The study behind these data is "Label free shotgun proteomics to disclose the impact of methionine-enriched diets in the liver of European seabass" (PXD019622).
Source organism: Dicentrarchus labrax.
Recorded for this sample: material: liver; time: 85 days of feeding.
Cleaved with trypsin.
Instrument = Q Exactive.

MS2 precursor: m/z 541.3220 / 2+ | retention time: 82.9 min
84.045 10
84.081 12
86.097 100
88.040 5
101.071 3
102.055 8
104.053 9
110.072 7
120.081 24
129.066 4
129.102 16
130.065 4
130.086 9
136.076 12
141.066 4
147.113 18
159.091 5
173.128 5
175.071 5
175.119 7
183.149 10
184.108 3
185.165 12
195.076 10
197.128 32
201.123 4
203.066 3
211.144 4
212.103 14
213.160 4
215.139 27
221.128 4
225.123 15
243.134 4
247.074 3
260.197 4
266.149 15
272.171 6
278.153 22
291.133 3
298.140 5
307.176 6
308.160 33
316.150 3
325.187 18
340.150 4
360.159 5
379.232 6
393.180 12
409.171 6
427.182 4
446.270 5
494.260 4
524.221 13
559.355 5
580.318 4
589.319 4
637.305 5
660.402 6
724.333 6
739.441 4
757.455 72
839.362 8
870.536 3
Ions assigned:
  175.119 y1
  446.270 y4
  559.355 y5
  660.402 y6
  757.455 y7
  379.232 y7++
  870.536 y8
  212.103 b2
  325.187 b3
  739.441 y7-H2O
  195.076 b2-NH3
  307.176 b3-H2O
  308.160 b3-NH3
  184.108 a2
  183.149 internal-PL-CO
  197.128 internal-TL-H2O
  211.144 internal-PL
  215.139 internal-TL
  86.097 immonium L/I
Possible peptides: {"NPLPTLTLGR": 0.99}
PTMs: none
Formula: C48H84N14O14
Calculated mass: 1080.6291 Da
Matched intensity: 51%
Bond coverage: 6 of 9
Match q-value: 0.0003
Protein: Serine protease HTRA2, mitochondrial (LOC127355090, A0A8C4H3S8)
Species: Dicentrarchus labrax
Measured neutral mass: 1080.629 Da
Residues the ladder does not order: N1-P2, T7-G9